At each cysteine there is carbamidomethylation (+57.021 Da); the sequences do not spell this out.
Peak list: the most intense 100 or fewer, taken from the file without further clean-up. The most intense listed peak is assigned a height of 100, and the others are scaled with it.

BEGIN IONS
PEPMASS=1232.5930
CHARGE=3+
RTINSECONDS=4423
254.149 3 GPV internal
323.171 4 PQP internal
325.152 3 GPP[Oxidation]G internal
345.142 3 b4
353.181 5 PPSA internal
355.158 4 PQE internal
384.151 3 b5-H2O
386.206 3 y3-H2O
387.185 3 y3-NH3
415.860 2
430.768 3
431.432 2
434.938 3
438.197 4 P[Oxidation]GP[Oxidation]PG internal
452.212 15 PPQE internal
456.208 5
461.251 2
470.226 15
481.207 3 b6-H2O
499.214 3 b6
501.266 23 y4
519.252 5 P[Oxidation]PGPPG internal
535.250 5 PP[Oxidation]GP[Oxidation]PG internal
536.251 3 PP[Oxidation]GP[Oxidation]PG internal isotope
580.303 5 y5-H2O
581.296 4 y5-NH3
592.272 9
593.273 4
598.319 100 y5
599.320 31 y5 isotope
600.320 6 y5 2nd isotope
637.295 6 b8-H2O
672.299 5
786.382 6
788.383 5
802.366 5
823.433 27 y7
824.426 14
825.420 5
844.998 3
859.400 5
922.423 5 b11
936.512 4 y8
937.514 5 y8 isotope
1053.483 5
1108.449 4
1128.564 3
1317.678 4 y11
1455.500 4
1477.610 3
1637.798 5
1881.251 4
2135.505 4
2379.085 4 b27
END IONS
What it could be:
1. TGDAGPVGPP[Oxidation]GP[Oxidation]PGPPGP[Oxidation]PGPPSAGFDFSFLPQPPQEK: less likely, 5%
2. TGDAGPVGP[Oxidation]PGPP[Oxidation]GPPGP[Oxidation]PGPPSAGFDFSFLPQPPQEK: less likely, 5%
3. TGDAGPVGP[Oxidation]PGPPGPP[Oxidation]GP[Oxidation]PGPPSAGFDFSFLPQPPQEK: less likely, 5%
4. TGDAGPVGP[Oxidation]PGP[Oxidation]PGPPGPP[Oxidation]GPPSAGFDFSFLPQPPQEK: less likely, 5%
Localization is not certain.

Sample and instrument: Material from Homo sapiens was analysed. Recorded for this sample: material: skin, hip; extract: insoluble ECM fraction (CNBr digest). Digested with trypsin. Run on LTQ Orbitrap Velos, fragmented with HCD.